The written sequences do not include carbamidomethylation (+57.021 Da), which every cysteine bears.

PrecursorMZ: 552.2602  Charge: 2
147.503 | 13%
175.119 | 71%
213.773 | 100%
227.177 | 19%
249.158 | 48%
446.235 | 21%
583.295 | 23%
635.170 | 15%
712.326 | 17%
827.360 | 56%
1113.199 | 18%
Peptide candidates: {"YLDEHGVDR": "secure, 99%"}
PTMs: none | Chemical formula: C47H70N14O17 | Monoisotopic mass: 1102.5043 Da | Precursor mass error: +1.4 ppm | Share of listed intensity explained: 59% | Bond coverage: 5 of 8 | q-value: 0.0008 | From protein: Aconitate hydratase A (acn, O53166) | Location: 737-745 | Protein's organism: Mycobacterium tuberculosis | Precursor neutral mass: 1102.506 Da
Peak labels: [(175.12, "y(1)"), (249.16, "a(2)"), (446.24, "y(4)"), (583.30, "y(5)"), (712.33, "y(6)"), (827.36, "y(7)")]

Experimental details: In terms of species, the sample is from Mycobacterium tuberculosis. Conditions of this sample: material: cells; medium: Middlebrook 7H9 with OADC; extract: whole-cell lysate, in-gel trypsin digest. Protease used: trypsin. Analysis was carried out on Q Exactive.